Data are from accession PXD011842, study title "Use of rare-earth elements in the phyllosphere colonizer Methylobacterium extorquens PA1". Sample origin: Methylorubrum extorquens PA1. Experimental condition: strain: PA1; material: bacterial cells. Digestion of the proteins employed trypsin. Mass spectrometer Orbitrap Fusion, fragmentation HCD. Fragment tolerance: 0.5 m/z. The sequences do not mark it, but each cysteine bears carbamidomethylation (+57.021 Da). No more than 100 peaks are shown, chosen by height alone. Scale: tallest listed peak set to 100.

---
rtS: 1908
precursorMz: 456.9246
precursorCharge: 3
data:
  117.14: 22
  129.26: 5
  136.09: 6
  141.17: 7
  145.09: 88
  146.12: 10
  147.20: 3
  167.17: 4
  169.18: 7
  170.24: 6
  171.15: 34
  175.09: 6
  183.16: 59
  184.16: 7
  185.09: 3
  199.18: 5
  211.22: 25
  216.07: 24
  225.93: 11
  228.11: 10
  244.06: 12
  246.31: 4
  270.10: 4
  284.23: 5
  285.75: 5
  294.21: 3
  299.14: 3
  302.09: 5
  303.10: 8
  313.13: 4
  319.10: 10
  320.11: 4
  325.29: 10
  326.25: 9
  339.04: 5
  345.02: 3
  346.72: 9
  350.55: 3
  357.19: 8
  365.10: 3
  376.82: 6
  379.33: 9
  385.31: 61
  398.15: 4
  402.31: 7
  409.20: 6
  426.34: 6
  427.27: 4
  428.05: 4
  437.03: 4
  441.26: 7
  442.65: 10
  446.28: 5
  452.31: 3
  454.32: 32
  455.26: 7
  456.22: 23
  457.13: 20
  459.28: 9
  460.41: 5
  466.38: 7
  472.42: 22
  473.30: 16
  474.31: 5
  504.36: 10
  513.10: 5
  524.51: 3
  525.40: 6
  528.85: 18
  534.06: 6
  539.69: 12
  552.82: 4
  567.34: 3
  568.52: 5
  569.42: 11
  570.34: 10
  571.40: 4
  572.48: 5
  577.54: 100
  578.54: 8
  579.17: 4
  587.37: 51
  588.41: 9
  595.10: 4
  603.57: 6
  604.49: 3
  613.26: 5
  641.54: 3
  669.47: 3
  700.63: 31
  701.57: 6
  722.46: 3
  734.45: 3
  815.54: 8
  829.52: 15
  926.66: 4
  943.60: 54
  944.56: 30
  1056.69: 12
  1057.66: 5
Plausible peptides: {"SGAPINEINAVRK": 0.99}
Mods: none
Formula: C58H101N19O19
Monoisotopic mass: 1367.7521 Da
Precursor error: -0.1 ppm
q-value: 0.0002
Order not fixed by the main ion series: N9-A10, V11-K13
Peak labels: 577.54 is y(10) 2+ | 145.09 is b(2) | 385.31 is y(10) 3+ or y(3)-NH3 | 943.60 is y(8) | 587.37 is y(5) | 700.63 is y(6) | 944.56 is y(8) isotope | 216.07 is b(3) | 472.42 is y(8) 2+ | 117.14 is a(2) | 528.85 is y(9) 2+ | 829.52 is y(7) | 1056.69 is y(9) | 569.42 is y(5)-H2O | 588.41 is y(5) isotope | 402.31 is y(3) | 701.57 is y(6) isotope | 426.34 is b(5) | 1057.66 is y(9) isotope | 313.13 is b(4) | 641.54 is y(12) 2+ | 669.47 is b(7)